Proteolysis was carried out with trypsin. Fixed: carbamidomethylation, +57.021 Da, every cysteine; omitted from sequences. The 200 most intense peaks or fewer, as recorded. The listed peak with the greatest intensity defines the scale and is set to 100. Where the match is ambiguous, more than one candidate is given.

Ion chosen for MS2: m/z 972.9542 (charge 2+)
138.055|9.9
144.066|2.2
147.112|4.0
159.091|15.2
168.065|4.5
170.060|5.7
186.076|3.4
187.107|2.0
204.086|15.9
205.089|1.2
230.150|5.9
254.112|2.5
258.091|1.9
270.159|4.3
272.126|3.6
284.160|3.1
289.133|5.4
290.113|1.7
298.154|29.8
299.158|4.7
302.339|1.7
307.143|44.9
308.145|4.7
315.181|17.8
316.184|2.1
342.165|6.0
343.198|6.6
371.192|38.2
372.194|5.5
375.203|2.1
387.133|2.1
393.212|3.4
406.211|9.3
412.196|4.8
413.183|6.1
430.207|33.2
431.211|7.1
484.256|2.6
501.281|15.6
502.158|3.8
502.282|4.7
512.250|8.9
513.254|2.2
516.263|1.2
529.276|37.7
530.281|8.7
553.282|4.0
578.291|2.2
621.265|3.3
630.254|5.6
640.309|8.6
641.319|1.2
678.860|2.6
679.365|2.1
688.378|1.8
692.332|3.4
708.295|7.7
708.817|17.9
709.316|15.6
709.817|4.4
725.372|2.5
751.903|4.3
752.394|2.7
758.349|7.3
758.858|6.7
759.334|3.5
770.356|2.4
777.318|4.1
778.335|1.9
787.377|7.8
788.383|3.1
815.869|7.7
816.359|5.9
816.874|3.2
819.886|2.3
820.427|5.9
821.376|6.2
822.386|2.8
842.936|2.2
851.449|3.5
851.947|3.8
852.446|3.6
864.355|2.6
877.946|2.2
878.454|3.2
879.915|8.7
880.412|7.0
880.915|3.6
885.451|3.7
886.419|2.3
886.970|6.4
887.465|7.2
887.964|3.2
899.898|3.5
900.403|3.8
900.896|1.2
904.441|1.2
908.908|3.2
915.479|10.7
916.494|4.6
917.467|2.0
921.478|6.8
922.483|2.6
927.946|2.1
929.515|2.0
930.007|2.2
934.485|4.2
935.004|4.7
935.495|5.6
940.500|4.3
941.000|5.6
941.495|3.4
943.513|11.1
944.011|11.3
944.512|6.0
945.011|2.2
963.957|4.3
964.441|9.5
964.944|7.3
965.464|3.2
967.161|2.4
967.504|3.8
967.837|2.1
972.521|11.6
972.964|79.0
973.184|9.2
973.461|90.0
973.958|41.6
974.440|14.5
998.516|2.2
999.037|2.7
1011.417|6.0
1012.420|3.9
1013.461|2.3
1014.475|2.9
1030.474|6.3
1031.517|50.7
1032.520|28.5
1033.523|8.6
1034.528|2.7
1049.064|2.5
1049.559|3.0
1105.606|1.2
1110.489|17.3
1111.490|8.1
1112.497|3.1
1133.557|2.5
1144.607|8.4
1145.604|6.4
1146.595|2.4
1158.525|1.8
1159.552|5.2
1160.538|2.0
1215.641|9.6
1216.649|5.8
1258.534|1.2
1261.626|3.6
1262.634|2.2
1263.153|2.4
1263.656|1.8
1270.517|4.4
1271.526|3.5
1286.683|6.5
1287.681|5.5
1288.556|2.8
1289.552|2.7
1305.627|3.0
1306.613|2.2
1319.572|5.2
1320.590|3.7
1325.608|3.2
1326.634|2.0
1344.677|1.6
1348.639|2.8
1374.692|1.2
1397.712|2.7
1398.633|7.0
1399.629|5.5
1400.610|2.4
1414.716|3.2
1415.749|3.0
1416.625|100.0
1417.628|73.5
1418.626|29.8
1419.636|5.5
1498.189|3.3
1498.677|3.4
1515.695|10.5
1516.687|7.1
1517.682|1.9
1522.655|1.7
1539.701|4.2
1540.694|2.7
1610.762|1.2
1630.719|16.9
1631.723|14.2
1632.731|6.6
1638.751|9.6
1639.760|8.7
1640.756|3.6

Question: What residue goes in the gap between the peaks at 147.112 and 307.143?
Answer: Observed 160.031, residue mass 160.031, matched to cysteine (C) with carbamidomethylation.

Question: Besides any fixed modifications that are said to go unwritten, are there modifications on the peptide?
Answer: No, there is none to report.

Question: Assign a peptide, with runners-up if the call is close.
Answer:
* WKDVPCEDKFSFVCK (99%)

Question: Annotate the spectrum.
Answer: 147.112 y1+ | 307.143 y2+ | 406.211 y3+ | 553.282 y4+ | 640.309 y5+ | 787.377 y6+ | 915.479 y7+ | 1159.552 y9+ | 1319.572 y10+ | 1416.625 y11+ | 708.817 y11++ | 1515.695 y12+ | 758.349 y12++ | 1630.719 y13+ | 815.869 y13++ | 879.915 y14++ | 315.181 b2+ | 430.207 b3+ | 529.276 b4+ | 1158.525 b9+ | 1539.701 b12+ | 770.356 b12++ | 1638.751 b13+ | 819.886 b13++ | 899.898 b14++ | 289.133 y2-H2O+ | 290.113 y2-NH3+ | 298.154 b2-NH3+ | 412.196 b3-H2O+ | 413.183 b3-NH3+ | 512.250 b4-NH3+ | 1288.556 b10-NH3+ | 1522.655 b12-NH3+ | 501.281 a4+ | 1610.762 a13+ | 964.441 parent-NH3++ | 258.091 PC internal | 343.198 KDV internal | 387.133 PCE internal | 502.158 PCED internal | 630.254 PCEDK internal | 777.318 PCEDKF internal | 159.091 immonium W | 299.158 b2-NH3+ M+1 | 308.145 y2+ M+1 | 316.184 b2+ M+1 | 431.211 b3+ M+1 | 502.282 a4+ M+1 | 513.254 b4-NH3+ M+1 | 530.281 b4+ M+1 | 641.319 y5+ M+1 | 709.316 y11++ M+1 | 709.817 y11++ M+2 | 788.383 y6+ M+1 | 880.412 y14++ M+1 | 880.915 y14++ M+2 | 900.403 b14++ M+1 | 964.944 parent-NH3++ M+1 | 1289.552 b10-NH3+ M+1 | 1417.628 y11+ M+1 | 1418.626 y11+ M+2 | 1419.636 y11+ M+3 | 1516.687 y12+ M+1 | 1517.682 y12+ M+2 | 1540.694 b12+ M+1 | 1631.723 y13+ M+1 | 1632.731 y13+ M+2 | 1639.760 b13+ M+1 | 1640.756 b13+ M+2

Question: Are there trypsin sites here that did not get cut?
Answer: Missed sites: 2, after K2 and K9.

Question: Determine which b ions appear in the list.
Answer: b2, b3, b4, b9, b12, b13 and b14.

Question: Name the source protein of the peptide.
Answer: Lithostathine-1-alpha (REG1A, P05451, Homo sapiens), residues 149 to 163.